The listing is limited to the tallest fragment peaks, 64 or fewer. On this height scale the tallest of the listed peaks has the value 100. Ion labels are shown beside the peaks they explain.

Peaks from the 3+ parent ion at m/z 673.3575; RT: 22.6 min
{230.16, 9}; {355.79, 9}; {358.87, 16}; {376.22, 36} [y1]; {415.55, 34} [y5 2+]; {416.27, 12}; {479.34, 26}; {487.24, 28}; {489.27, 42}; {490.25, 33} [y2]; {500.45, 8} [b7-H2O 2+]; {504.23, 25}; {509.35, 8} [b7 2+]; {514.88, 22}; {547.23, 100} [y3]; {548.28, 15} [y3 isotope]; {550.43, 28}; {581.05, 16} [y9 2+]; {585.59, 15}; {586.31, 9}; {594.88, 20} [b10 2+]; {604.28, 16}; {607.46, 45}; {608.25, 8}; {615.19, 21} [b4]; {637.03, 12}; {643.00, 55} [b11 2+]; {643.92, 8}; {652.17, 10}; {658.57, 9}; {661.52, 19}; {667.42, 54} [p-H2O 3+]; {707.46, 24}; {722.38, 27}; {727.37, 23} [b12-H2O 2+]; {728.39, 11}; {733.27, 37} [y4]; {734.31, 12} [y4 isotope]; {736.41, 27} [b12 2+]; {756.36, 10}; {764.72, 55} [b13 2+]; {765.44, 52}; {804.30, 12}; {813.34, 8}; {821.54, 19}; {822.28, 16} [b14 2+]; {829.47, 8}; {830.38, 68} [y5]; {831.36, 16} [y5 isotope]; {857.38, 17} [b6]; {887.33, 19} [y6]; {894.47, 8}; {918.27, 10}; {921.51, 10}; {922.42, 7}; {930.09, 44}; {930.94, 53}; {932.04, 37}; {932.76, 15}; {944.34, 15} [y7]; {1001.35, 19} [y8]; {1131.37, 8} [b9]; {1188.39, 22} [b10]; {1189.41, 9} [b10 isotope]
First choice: EGAK(tmt)LEC(cam)GGGPWGNK(tmt)
Estimated confidence: confident, 99%
Molecular formula: C82[13C]8H142N22[15N]2O26S; Precursor error: +2.5 ppm; Share of listed intensity explained: 51%; Bond coverage: 10 of 14; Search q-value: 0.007; From protein: Aldehyde dehydrogenase 1A1 (ALDH1A1, P00352); Order not fixed by the main ion series: E1-K4, L5-E6

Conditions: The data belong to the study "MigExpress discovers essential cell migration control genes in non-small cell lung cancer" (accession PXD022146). The analysed material came from Homo sapiens. Experimental condition: material: cultured cells (cell lysate); medium: RPMI with 10% FBS. Digest: trypsin. MS2 spectra: CID, acquired on Orbitrap Fusion Lumos. MS2 resolution: low (0.5 m/z tolerance).